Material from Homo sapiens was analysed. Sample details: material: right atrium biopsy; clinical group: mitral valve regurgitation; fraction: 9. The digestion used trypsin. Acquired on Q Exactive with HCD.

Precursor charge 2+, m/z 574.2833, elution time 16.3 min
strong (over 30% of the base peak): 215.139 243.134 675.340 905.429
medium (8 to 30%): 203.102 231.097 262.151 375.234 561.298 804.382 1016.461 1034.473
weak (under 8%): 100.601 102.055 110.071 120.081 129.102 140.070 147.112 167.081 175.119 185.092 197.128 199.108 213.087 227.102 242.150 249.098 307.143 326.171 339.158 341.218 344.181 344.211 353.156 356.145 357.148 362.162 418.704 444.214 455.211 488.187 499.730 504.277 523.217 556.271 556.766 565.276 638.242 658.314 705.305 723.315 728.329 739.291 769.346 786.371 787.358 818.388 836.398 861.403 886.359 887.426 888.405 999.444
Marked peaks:
m/z 175.119: y(1) +R
m/z 262.151: y(2) +S
m/z 375.234: y(3) +L
m/z 504.277: y(4) +E
m/z 561.298: y(5) +G
m/z 675.340: y(6) +N
m/z 804.382: y(7) +E
m/z 905.429: y(8) +T
m/z 1034.473: y(9) +Q[Deamidated]
m/z 243.134: b(2) +LQ[Deamidated]
m/z 344.181: b(3) +T
m/z 658.314: y(6)-NH3
m/z 786.371: y(7)-H2O
m/z 787.358: y(7)-NH3
m/z 887.426: y(8)-H2O
m/z 888.405: y(8)-NH3
m/z 444.214: y(8)-H2O^2+
m/z 1016.461: y(9)-H2O
m/z 326.171: b(3)-H2O
m/z 455.211: b(4)-H2O
m/z 215.139: a(2)
m/z 565.276: precursor-H2O^2+
m/z 203.102: internal Q[Deamidated]T-CO
m/z 213.087: internal Q[Deamidated]T-H2O
m/z 231.097: internal Q[Deamidated]T
m/z 102.055: Imm-E
Putative peptide: LQ[Deamidated]TENGELSR [firm, 99%]
Modified residues: deamidation on Q2
Precursor error: +0.3 ppm
Order taken from the database: none